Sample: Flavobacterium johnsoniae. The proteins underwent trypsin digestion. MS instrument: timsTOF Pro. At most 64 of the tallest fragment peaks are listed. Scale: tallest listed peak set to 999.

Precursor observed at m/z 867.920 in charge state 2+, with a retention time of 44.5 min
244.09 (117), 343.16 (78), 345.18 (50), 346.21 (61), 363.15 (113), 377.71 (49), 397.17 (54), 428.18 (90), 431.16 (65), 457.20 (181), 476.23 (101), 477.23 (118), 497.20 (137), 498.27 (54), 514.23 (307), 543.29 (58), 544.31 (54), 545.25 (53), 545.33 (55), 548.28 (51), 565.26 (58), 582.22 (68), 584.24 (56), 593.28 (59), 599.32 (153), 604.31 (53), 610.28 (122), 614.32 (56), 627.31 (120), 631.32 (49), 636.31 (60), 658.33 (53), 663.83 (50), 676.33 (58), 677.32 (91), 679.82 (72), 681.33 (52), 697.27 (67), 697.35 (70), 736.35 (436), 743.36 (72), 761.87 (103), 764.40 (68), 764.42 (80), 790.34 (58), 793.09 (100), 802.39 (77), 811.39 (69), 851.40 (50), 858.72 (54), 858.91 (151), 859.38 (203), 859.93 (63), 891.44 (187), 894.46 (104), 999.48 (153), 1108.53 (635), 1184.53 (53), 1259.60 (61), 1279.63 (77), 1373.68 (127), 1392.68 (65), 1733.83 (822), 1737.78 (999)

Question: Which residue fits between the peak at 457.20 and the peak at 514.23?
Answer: The interval measures 57.03 and matches glycine (G), residue mass 57.02.

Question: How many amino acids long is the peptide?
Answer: The peptide is 15 residues long.

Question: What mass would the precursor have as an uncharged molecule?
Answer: Using (m/z − 1.00728) × 2, the mass is 1733.825 Da.

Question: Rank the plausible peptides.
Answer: NVENGISERPYLTEN (prob. 99%)

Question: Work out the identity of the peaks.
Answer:
1108.53: y9
736.35: y6
514.23: b5
457.20: b4
599.32: a6
999.48: b9
858.91: prec-H2O++
497.20: b5-NH3
610.28: b6-NH3
627.31: b6
244.09: y2-H2O
363.15: y3
476.23: y4
343.16: b3
1392.68: y12
1259.60: b11